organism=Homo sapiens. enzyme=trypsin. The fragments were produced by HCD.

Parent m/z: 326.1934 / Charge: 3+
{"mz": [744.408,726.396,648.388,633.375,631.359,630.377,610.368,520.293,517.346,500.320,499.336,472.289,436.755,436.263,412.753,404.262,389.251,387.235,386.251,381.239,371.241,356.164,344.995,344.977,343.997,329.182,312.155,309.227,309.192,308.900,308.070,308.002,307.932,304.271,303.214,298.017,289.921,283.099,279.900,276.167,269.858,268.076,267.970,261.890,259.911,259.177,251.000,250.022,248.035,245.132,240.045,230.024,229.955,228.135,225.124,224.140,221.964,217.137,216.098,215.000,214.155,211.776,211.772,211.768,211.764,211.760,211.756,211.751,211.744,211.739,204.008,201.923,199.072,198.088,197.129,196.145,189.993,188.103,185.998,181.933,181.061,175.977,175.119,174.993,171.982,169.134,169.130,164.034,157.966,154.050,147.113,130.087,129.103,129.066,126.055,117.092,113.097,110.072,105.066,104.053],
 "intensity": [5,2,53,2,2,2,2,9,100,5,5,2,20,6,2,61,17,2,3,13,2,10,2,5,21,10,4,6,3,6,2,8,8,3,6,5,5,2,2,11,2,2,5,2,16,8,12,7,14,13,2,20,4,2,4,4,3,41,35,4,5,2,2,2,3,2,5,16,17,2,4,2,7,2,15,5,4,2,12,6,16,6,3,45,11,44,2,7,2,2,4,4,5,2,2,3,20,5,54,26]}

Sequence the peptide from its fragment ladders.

The 3+ precursor ion, m/z 326.1934, has neutral mass 975.558 Da.

Start at 19.018 (water plus a proton) and follow the y series from the C-terminus:
y1 147.113: +128.095 = K
y2 303.214: +156.101 = R
y3 404.262: +101.048 = T
y4 517.346: +113.084 = L/I
y5 648.388: +131.042 = M
Step from the last y ion to MH+: 328.18 = unidentified residues

b ladder, starting at 1.007 for a proton, read from the N-terminus:
b2 216.098: +215.091 = tentatively N + T, or Q + S, order unknown
b3 329.182: +113.084 = L/I

So far the sequence reads (215.091 Da)LMLTRK, with masses in place of the unread parts. L is written for L/I.

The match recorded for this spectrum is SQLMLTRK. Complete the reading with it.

- SQ: calculated 215.091, observed 215.091
Peptide mass: 975.554 Da (calculated).

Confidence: high, 99%
Annotation: 104.053 [imm. M], 129.103 [y(1)-H2O], 130.087 [y(1)-NH3], 147.113 [y(1)], 188.103 [a(2)], 198.088 [b(2)-H2O], 199.072 [b(2)-NH3], 216.098 [b(2)], 259.177 [y(4)^2], 303.214 [y(2)], 312.155 [b(3)-NH3], 329.182 [b(3)], 371.241 [internal LTR], 381.239 [y(6)^2], 386.251 [y(3)-H2O], 387.235 [y(3)-NH3], 404.262 [y(3)], 436.263 [y(7)-H2O^2], 436.755 [y(7)-NH3^2], 499.336 [y(4)-H2O], 500.320 [y(4)-NH3], 517.346 [y(4)], 630.377 [y(5)-H2O], 631.359 [y(5)-NH3], 648.388 [y(5)]